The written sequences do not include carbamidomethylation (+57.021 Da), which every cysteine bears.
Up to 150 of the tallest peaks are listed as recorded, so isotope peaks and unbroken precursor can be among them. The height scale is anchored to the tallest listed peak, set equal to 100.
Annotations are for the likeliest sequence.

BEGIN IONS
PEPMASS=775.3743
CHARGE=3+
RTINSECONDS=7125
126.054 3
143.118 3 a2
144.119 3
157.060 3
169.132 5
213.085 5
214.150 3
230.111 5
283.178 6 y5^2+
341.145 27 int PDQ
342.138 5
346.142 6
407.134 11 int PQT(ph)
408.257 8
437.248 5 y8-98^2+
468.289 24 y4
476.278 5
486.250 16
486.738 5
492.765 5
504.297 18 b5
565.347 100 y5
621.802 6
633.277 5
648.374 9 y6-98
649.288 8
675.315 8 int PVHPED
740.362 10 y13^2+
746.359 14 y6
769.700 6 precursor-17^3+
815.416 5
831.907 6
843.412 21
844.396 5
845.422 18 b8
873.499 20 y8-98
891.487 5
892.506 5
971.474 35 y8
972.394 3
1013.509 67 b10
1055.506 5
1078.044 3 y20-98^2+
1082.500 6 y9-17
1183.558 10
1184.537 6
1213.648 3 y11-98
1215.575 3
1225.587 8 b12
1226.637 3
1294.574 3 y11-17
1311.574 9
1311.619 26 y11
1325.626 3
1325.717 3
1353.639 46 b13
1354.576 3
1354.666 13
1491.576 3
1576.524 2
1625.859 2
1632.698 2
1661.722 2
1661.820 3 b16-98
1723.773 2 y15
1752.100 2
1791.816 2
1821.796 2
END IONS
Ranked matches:
1) AVPVHPEDPAPDQPQT(ph)PPPVR (99%)
Mods: phosphorylation on T16 | Calculated mass: 2323.0998 Da | Bonds covered: 9 of 20 | Precursor neutral mass: 2323.101 Da

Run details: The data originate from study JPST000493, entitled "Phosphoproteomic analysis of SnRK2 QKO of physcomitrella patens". Conditions of this sample: organism: Physcomitrella patens. Proteolytic enzyme: trypsin. The instrument was TripleTOF 5600.